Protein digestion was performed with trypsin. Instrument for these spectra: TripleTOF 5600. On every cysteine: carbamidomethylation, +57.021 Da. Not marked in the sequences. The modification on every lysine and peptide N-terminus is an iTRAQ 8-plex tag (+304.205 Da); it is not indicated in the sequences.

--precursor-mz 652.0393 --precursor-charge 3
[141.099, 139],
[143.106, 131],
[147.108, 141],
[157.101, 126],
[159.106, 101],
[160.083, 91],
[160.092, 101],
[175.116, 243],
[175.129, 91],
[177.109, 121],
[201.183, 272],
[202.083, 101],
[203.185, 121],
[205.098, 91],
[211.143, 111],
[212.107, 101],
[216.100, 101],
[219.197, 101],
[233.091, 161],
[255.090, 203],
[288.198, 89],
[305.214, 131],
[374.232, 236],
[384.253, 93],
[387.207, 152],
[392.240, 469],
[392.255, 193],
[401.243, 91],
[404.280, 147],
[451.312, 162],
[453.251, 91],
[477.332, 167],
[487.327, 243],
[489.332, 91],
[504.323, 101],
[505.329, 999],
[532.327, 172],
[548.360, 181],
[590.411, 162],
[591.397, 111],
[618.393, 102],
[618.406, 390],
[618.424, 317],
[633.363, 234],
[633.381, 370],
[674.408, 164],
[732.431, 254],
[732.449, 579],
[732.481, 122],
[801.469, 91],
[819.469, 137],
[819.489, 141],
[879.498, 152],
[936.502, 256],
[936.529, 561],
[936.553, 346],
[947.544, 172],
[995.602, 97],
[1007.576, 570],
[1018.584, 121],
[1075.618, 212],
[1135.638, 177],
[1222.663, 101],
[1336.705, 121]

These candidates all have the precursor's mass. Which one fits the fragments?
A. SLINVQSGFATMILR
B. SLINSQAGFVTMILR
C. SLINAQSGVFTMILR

Best fit: B

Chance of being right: 0.99
Identified fragments: 175.12 -> y1, 202.08 -> int NS, 205.10 -> int GF, 288.20 -> y2, 305.21 -> intact tag, 392.24 -> b1, 477.33 -> a2, 487.33 -> b2-H2O, 505.33 -> b2, 532.33 -> y4, 590.41 -> a3, 618.41 -> b3, 633.38 -> y5, 732.45 -> b4, 801.47 -> b5-H2O, 819.49 -> b5, 879.50 -> y7, 936.53 -> y8, 947.54 -> b6, 1007.58 -> y9, 1018.58 -> b7, 1075.62 -> b8, 1135.64 -> y10, 1222.66 -> b9, 1336.71 -> y12